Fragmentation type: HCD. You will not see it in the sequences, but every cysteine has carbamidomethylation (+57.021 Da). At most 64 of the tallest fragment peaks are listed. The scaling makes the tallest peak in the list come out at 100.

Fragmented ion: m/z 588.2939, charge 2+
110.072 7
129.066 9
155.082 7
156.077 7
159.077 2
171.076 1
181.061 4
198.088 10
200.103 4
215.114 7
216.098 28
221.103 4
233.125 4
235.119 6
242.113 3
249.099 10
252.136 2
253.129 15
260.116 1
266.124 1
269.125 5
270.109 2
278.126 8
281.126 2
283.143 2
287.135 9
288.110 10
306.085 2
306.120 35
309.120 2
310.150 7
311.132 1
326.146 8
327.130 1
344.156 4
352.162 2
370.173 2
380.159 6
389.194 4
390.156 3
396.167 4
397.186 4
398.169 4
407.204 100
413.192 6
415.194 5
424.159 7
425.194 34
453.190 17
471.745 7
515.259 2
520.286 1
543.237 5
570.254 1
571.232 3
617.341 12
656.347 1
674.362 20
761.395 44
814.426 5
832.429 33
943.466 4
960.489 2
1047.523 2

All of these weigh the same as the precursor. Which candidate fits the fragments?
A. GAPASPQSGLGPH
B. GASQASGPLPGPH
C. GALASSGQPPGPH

Best fit: B

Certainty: firm, 99%
Fragment annotation:
156.077 → y1
253.129 → y2
310.150 → y3
407.204 → y4
520.286 → y5
617.341 → y6
674.362 → y7
761.395 → y8
832.429 → y9
960.489 → y10
1047.523 → y11
129.066 → b2
216.098 → b3
344.156 → b4
415.194 → b5
235.119 → y2-H2O
389.194 → y4-H2O
814.426 → y9-H2O
943.466 → y10-NH3
471.745 → y10-H2O(2+)
515.259 → y11-H2O(2+)
198.088 → b3-H2O
326.146 → b4-H2O
327.130 → b4-NH3
397.186 → b5-H2O
398.169 → b5-NH3
155.082 → int. GP
159.077 → int. AS
200.103 → int. QA
242.113 → int. SGP
252.136 → int. PGP
269.125 → int. ASQ-H2O
287.135 → int. ASQ
110.072 → imm. H